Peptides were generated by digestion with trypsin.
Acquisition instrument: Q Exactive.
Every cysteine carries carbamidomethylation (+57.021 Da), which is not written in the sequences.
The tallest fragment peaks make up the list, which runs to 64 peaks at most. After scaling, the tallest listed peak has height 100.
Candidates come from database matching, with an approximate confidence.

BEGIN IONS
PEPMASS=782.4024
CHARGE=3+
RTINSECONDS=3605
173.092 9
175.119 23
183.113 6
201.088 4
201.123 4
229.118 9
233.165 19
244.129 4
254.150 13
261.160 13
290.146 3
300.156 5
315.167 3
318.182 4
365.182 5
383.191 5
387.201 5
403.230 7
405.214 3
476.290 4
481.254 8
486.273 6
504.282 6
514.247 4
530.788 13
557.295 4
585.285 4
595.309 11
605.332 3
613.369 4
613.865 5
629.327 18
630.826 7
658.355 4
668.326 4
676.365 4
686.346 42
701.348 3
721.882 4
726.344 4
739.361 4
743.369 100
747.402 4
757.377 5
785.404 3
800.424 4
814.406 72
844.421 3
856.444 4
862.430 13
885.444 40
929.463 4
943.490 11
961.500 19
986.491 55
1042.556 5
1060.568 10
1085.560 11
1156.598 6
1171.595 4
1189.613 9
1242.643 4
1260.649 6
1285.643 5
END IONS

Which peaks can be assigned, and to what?
175.119 (y1 +R) | 290.146 (y2 +D) | 403.230 (y3 +L) | 629.327 (y5 +PE) | 315.167 (y5^2+) | 686.346 (y6 +G) | 743.369 (y7 +G) | 814.406 (y8 +A) | 885.444 (y9 +A) | 986.491 (y10 +T) | 1085.560 (y11 +V) | 1156.598 (y12 +A) | 1285.643 (y13 +E) | 261.160 (b2 +LF) | 318.182 (b3 +G) | 405.214 (b4 +S) | 504.282 (b5 +V) | 605.332 (b6 +T) | 676.365 (b7 +A) | 747.402 (b8 +A) | 862.430 (b9 +D) | 961.500 (b10 +V) | 1060.568 (b11 +V) | 1189.613 (b12 +E) | 1260.649 (b13 +A) | 726.344 (y7-NH3) | 387.201 (b4-H2O) | 486.273 (b5-H2O) | 658.355 (b7-H2O) | 844.421 (b9-H2O) | 943.490 (b10-H2O) | 1042.556 (b11-H2O) | 1171.595 (b12-H2O) | 1242.643 (b13-H2O) | 233.165 (a2) | 476.290 (a5) | 173.092 (int TA) | 183.113 (int VT-H2O) | 201.088 (int EA) | 201.123 (int VT) | 229.118 (int VE) | 244.129 (int GSV) | 300.156 (int VEA)

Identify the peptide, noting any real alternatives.
  LFGSVTAADVVEAVTAAGGPELDR [confident]